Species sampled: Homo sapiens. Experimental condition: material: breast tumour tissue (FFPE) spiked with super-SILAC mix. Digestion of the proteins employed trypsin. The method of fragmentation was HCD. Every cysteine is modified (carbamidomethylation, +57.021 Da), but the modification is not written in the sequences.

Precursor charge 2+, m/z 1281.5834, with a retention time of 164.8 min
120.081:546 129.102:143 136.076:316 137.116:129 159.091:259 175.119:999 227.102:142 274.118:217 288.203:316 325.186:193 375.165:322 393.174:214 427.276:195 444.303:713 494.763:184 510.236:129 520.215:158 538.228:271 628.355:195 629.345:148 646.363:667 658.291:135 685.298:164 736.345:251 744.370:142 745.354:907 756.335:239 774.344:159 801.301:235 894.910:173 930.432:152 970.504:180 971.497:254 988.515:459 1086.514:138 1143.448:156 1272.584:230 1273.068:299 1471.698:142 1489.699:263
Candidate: GSFTYFAPSN(deam)EAWDNLDSDIRR
Confidence in the match: very likely
Elemental formula: C113H160N30O39 | Calculated monoisotopic mass: 2561.1459 Da | Mass error: +2.5 ppm | Cleavages seen: 8 of 21 | Protein match: Periostin (POSTN, Q15063) | Measured neutral mass: 2561.152 Da | Order not shown by the fragments: G1-T4, Y5-F6, P8-N10, E11-D14, N15-D17, S18-D19, I20-R21
Annotation: 120.081 = F immonium | 136.076 = Y immonium | 159.091 = W immonium | 175.119 = y1 | 274.118 = b3-18 | 375.165 = b4-18 | 393.174 = b4 | 427.276 = y3-17 | 444.303 = y3 | 538.228 = b5-18 | 628.355 = y5-18 | 646.363 = y5 | 685.298 = b6-18 | 736.345 = y12-18(2+) | 745.354 = y12(2+) | 756.335 = b7-18 | 774.344 = b7 | 894.910 = y15(2+) | 930.432 = y16(2+) | 970.504 = y8-18 | 971.497 = y8-17 | 988.515 = y8 | 1086.514 = y9-17 | 1272.584 = prec-18(2+) | 1273.068 = prec-17(2+) | 1471.698 = y12-18 | 1489.699 = y12